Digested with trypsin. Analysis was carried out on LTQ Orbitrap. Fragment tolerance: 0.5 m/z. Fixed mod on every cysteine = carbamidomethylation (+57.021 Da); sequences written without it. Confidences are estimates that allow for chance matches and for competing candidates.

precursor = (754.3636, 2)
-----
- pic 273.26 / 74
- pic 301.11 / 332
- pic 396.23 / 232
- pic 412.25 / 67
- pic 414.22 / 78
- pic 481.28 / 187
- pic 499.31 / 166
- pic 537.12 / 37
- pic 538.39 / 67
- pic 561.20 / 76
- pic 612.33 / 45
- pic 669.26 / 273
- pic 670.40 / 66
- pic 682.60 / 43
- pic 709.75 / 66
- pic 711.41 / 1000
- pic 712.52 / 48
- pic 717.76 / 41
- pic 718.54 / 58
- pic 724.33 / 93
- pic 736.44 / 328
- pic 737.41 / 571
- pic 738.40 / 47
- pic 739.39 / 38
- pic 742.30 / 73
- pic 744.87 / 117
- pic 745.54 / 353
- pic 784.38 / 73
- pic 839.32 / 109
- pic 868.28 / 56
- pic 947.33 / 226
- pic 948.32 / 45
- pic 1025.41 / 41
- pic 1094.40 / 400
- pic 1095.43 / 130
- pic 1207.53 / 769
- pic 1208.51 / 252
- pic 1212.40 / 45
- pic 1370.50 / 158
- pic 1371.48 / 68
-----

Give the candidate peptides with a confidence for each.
{"HYLFYDGESVSGK[Label:13C(6)]": "confident, 99%"}

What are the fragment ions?
396.23 = y4, 612.33 = y6 +ES, 669.26 = y7 +G, 784.38 = y8 +D, 947.33 = y9 +Y, 1094.40 = y10 +F, 1207.53 = y11 +L, 1370.50 = y12 +Y, 301.11 = b2 +HY, 414.22 = b3 +L, 561.20 = b4 +F, 724.33 = b5 +Y, 839.32 = b6 +D, 1025.41 = b8 +GE, 868.28 = a7, 745.54 = prec-H2O++, 670.40 = y7 iso1, 948.32 = y9 iso1, 1095.43 = y10 iso1, 1208.51 = y11 iso1, 1371.48 = y12 iso1

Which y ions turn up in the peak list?
y4, y6, y7, y8, y9, y10, y11 and y12.